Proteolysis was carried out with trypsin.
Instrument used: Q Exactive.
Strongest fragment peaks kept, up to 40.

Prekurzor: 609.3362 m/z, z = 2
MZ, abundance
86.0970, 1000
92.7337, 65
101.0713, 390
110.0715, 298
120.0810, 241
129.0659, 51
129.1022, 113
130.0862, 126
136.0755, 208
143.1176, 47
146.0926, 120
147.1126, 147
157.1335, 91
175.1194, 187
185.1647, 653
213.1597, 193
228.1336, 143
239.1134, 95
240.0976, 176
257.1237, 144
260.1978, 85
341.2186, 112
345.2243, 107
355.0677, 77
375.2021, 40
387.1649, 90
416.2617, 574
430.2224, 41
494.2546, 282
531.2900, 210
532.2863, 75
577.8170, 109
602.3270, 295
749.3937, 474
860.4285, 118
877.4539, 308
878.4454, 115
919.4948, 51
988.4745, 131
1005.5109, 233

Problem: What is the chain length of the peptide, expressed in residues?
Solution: The peptide has 11 residues.

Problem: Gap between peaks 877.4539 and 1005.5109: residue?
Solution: The observed gap, 128.0570, agrees with the residue mass of glutamine (Q), 128.0586.

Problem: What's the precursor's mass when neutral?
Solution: First m/z − 1.00728, then × 2: 1216.658 Da.

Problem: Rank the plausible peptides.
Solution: LVQQFADAGIR
Chance of being right: 99%
Also possible: none

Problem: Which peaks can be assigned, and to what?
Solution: 86.0970 = immonium L/I; 101.0713 = immonium Q; 120.0810 = immonium F; 129.0659 = AG internal; 175.1194 = y1; 185.1647 = a2; 213.1597 = b2; 228.1336 = VQ internal; 257.1237 = QQ internal; 341.2186 = b3; 345.2243 = y3; 375.2021 = y7++; 416.2617 = y4; 430.2224 = y8-H2O++; 494.2546 = y9-H2O++; 531.2900 = y5; 602.3270 = y6; 749.3937 = y7; 860.4285 = y8-NH3; 877.4539 = y8; 1005.5109 = y9

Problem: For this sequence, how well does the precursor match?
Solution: The expected m/z is 609.3355, making the error +1.2 ppm.

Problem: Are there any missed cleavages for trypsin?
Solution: No missed cleavages.

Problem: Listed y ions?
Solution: y1, y3, y4, y5, y6, y7, y8 and y9.

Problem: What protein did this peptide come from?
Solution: Translation initiation factor IF-2 (infB, Q9ZF31, Salmonella typhimurium), residues 20 to 30; the same sequence is also encoded elsewhere (other genes: 4).